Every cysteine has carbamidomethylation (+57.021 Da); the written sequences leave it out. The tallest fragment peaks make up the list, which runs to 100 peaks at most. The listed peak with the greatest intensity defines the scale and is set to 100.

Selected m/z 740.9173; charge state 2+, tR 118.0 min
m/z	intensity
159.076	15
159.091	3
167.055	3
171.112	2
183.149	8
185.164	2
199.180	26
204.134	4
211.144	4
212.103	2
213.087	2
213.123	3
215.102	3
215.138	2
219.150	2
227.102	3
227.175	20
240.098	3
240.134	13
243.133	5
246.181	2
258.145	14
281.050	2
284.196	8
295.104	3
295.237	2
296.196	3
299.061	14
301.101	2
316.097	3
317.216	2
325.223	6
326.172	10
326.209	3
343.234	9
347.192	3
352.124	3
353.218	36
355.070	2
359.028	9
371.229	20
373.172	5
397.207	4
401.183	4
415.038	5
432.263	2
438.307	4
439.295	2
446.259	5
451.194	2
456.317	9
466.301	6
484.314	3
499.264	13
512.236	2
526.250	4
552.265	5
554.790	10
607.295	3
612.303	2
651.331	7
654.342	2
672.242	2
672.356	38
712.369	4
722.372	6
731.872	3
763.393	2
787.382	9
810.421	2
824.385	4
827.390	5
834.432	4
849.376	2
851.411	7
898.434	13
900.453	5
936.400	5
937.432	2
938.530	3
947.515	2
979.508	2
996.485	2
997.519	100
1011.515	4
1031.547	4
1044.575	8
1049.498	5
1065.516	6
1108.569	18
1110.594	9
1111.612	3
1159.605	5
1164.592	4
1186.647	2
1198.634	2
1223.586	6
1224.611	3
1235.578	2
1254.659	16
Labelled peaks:
347.19	y3+
446.26	y4+
672.36	y6+
787.38	y7+
997.52	y9+
499.26	y9++
1110.59	y10+
1254.66	y12+
227.18	b2+
284.20	b3+
371.23	b4+
484.31	b5+
258.15	y2-H2O+
654.34	y6-H2O+
979.51	y9-H2O+
353.22	b4-H2O+
466.30	b5-H2O+
199.18	a2+
343.23	a4+
456.32	a5+
171.11	internal LG
183.15	internal IP-CO
211.14	internal IP
213.09	internal DP
227.10	internal PE
326.17	internal PID
397.21	internal PEVA
526.25	internal PEVAE
552.27	internal PIDPE
651.33	internal PIDPEV
Peptide candidates:
* ILGSIPIDPEVAEK (prob. 99%)
Modified residues: none; Molecular formula: C67H113N15O22; Theoretical neutral mass: 1479.8185 Da; Matched intensity: 57%; Cleavages seen: 8 of 13; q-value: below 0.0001
Probable co-eluting peptide: SAVDPIADM[Oxidation]FSAIK, 2+, precursor 740.87. Ions: b2+ 159.08, b4+ 373.17, y6+ 712.37, y7+ 827.39, y8+ 898.43, y9+ 1011.52, y10+ 1108.57

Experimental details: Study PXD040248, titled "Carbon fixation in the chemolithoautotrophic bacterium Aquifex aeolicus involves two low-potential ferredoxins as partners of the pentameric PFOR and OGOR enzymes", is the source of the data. Sample origin: Aquifex aeolicus. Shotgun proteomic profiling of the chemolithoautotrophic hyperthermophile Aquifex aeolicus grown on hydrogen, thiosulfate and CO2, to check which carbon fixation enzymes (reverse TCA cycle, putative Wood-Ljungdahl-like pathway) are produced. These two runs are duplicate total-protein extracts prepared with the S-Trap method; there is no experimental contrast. Conditions of this sample: strain: VF5; material: cells; medium: SME mineral medium with thiosulfate under H2/CO2; time: late exponential phase; extract: total protein extract (5% SDS), S-Trap digestion. The protease here was trypsin. Mass spectrometer Q Exactive, fragmentation HCD.